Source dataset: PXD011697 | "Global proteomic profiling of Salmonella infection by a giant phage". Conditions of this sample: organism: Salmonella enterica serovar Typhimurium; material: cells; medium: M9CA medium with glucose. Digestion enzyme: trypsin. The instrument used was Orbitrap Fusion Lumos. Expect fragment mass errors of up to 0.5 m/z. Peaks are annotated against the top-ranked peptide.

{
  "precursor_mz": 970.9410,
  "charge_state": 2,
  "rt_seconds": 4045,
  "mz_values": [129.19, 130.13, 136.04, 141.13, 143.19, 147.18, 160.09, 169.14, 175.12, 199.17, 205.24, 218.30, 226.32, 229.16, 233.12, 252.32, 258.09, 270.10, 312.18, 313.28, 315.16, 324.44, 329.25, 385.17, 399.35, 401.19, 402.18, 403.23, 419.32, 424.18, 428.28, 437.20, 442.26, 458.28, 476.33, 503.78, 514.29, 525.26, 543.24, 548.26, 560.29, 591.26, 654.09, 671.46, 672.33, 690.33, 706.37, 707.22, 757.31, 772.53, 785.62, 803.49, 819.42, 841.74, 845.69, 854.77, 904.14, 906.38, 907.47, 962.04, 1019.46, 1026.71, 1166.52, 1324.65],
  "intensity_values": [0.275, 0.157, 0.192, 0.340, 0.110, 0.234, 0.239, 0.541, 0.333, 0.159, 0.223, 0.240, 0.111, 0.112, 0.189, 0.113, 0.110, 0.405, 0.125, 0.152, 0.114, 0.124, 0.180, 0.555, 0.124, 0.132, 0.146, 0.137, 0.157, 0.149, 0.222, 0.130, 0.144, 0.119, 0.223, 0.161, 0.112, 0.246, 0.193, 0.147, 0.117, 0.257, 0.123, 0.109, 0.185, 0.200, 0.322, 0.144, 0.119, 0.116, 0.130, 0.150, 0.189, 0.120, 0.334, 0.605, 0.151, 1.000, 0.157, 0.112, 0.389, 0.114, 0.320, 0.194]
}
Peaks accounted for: 906.38 y8, 854.77 y16 2+, 1019.46 y9, 706.37 y6, 1166.52 y10, 129.19 y1-H2O, 591.26 y5, 218.30 y2, 147.18 y1, 205.24 a2, 476.33 y4, 1324.65 y12, 233.12 b2, 819.42 y7, 329.25 y3-H2O, 907.47 y8 isotope, 707.22 y6 isotope, 401.19 b4, 312.18 b3-H2O, 458.28 y4-H2O, 757.31 b8-H2O, 962.04 precursor-H2O 2+
Suggested sequence: MTPATDGTFISIDDEEAK
P(correct): 0.99
Molecular formula: C82H129N19O33S
Bonds covered: 12 of 17
Precursor neutral mass: 1939.867 Da
Order taken from the database: M1-T2, P3-A4, T5-D6, G7-T8